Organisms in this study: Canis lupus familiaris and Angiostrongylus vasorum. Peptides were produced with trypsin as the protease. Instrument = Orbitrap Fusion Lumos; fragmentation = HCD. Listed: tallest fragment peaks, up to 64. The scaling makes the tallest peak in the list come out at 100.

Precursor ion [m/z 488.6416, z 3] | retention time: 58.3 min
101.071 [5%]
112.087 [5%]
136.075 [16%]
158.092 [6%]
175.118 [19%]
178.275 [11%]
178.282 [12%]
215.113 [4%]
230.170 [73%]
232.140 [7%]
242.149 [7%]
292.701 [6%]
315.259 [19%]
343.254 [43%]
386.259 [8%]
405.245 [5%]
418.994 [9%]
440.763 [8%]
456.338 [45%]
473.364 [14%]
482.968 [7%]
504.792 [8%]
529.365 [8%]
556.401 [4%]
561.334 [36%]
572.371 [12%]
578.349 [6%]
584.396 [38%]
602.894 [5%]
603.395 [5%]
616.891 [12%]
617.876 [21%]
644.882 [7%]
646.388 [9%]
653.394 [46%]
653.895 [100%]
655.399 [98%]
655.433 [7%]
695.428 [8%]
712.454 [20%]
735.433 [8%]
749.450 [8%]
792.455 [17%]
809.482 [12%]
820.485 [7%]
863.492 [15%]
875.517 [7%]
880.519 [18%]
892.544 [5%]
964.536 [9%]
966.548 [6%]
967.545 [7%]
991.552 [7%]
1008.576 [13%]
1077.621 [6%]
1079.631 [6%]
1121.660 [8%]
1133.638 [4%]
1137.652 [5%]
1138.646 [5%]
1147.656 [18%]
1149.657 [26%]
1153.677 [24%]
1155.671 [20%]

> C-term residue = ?
Arginine, i.e. R.

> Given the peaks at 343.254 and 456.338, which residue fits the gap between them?
The residue mass of leucine or isoleucine (L/I) is 113.084, which matches the gap of 113.084.

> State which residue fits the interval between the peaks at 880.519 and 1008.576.
A residue mass of 128.059, that of glutamine (Q), matches the observed gap of 128.057.

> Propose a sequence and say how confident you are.
(tmt)-LLQAGYK(tmt)GR
Est. probability: 99%
Next best: nothing close

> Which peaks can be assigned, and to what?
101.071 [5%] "imm Q"
112.087 [5%] "imm R-NH3"
136.075 [16%] "imm Y"
158.092 [6%] "y1-NH3"
175.118 [19%] "y1"
178.275 [11%] "unknown"
178.282 [12%] "unknown"
215.113 [4%] "y2-NH3"
230.170 [73%] "tag ion"
232.140 [7%] "y2"
242.149 [7%] "internal-LQ"
292.701 [6%] "unknown"
315.259 [19%] "a1"
343.254 [43%] "b1"
386.259 [8%] "unknown"
405.245 [5%] "y5^2"
418.994 [9%] "unknown"
440.763 [8%] "y6^2"
456.338 [45%] "b2"
473.364 [14%] "unknown"
482.968 [7%] "p-NH3^3"
504.792 [8%] "y7^2"
529.365 [8%] "unknown"
556.401 [4%] "a3"
561.334 [36%] "y8^2"
572.371 [12%] "y3-NH3"
578.349 [6%] "internal-GYK(tmt)"
584.396 [38%] "b3"
602.894 [5%] "unknown"
603.395 [5%] "unknown"
616.891 [12%] "b7^2"
617.876 [21%] "unknown"
644.882 [7%] "unknown"
646.388 [9%] "unknown"
653.394 [46%] "unknown"
653.895 [100%] "unknown"
655.399 [98%] "unknown"
655.433 [7%] "b4"
695.428 [8%] "b5-NH3"
712.454 [20%] "b5"
735.433 [8%] "y4-NH3"
749.450 [8%] "unknown"
792.455 [17%] "y5-NH3"
809.482 [12%] "y5"
820.485 [7%] "unknown"
863.492 [15%] "y6-NH3"
875.517 [7%] "b6"
880.519 [18%] "y6"
892.544 [5%] "unknown"
964.536 [9%] "unknown"
966.548 [6%] "unknown"
967.545 [7%] "unknown"
991.552 [7%] "y7-NH3"
1008.576 [13%] "y7"
1077.621 [6%] "unknown"
1079.631 [6%] "unknown"
1121.660 [8%] "y8"
1133.638 [4%] "unknown"
1137.652 [5%] "unknown"
1138.646 [5%] "unknown"
1147.656 [18%] "unknown"
1149.657 [26%] "unknown"
1153.677 [24%] "unknown"
1155.671 [20%] "unknown"

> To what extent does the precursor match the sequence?
Taking 488.6415 as the calculated m/z, the error equals +0.3 ppm.